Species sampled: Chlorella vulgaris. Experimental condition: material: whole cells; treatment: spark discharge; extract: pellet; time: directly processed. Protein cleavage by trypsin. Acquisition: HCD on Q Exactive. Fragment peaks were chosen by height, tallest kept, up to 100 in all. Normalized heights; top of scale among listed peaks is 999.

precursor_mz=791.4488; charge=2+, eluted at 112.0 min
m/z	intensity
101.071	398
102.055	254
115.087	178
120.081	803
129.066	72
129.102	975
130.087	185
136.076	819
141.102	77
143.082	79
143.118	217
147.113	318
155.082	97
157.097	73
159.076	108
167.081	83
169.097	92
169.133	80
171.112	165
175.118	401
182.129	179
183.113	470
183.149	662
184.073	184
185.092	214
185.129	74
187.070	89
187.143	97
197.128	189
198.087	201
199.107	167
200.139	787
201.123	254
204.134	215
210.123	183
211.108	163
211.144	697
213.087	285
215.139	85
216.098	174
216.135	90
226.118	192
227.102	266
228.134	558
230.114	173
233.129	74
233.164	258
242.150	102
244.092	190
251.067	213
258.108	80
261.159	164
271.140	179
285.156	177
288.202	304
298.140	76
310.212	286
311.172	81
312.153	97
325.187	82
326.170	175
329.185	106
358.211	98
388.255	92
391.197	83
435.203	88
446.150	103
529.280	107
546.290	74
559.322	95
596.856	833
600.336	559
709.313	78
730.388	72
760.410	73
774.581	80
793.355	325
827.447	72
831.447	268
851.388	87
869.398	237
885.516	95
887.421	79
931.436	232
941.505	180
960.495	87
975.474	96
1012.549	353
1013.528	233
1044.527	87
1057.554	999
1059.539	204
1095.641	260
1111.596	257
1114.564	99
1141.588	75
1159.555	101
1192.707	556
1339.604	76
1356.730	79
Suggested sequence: LFPLVANVQPDLAGK (prob. 90%)
Mass error: -6.1 ppm
Intensity explained: 22%
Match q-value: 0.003
Source protein: Polyadenylate-binding protein (D9Q98_003894, A0A9D4TQT7)
Taxon: Chlorella vulgaris
Order taken from the database: L1-F2, V8-Q9, P10-D11, L12-A13
What each peak is: y1 at 147.113 | y2 at 204.134 | y4 at 388.255 | y6 at 600.336 | y8 at 827.447 | y9 at 941.505 | y10 at 1012.549 | y11 at 1111.596 | b2 at 261.159 | b3 at 358.211 | y1-H2O at 129.102 | y1-NH3 at 130.087 | a2 at 233.164 | imm Q at 101.071 | imm F at 120.081